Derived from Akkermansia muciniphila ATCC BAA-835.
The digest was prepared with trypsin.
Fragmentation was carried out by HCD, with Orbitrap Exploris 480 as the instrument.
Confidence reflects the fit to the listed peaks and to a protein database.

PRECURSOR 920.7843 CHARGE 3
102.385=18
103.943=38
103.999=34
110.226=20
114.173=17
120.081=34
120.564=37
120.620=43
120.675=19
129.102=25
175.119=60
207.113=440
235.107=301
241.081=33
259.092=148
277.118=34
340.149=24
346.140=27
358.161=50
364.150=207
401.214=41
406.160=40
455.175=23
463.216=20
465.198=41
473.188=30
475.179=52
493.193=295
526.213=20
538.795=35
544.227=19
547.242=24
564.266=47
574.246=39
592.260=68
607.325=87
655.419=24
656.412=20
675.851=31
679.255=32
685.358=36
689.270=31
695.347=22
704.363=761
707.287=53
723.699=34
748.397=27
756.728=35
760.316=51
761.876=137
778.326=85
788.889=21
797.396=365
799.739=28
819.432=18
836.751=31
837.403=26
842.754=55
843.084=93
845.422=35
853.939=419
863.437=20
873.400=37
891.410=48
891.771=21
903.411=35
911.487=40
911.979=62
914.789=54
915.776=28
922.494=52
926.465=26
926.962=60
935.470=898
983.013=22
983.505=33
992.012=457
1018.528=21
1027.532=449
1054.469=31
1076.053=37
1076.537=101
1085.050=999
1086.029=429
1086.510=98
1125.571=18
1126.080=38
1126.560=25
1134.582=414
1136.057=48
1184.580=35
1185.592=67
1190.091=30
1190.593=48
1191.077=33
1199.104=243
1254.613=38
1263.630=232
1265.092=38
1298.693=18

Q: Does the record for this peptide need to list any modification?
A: Modifications to report: none.

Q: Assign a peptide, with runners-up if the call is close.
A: SFEEVDALYIADGHHRTASSAAVSAR
Estimated probability: 0.99

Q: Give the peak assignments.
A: y21++ 1085.05, y18++ 935.47, y14++ 704.36, y19++ 992.01, y20++ 1027.53, a2 207.11, y17++ 853.94, y22++ 1134.58, y16++ 797.40, b2 235.11, b4 493.19, y23++ 1199.10, y24++ 1263.63, b3 364.15, EE internal 259.09, y15++ 761.88, y21-NH3++ 1076.54, y24+++ isotope 843.08, y12++ 607.33, b7 778.33, b5 592.26, y1 175.12, y18-NH3++ 926.96, y24+++ 842.75, b6 707.29, b4-H2O 475.18, b7-H2O 760.32, EEV internal 358.16, b8 891.41, y23-NH3++ 1190.59, a5 564.27, y9-H2O++ 401.21, a4 465.20, FEE internal 406.16, b5-H2O 574.25, y24-H2O++ 1254.61, y22-H2O++ isotope 1126.08, b8-H2O 873.40, y11++ 538.80, y17-NH3++ 845.42, immonium F 120.08, FE internal 277.12, EE-H2O internal 241.08, y19-NH3++ 983.51, b9 1054.47, y13++ 675.85, y23-H2O++ 1190.09, EEVD internal 473.19, y23+++ 799.74, y8 748.40, b3-H2O 346.14, y18-H2O++ 926.47, EEV-H2O internal 340.15, y19-H2O++ 983.01, y25+++ 891.77, y20-H2O++ 1018.53, y16-NH3++ 788.89, DALY internal 463.22, y22-H2O++ 1125.57, y9 819.43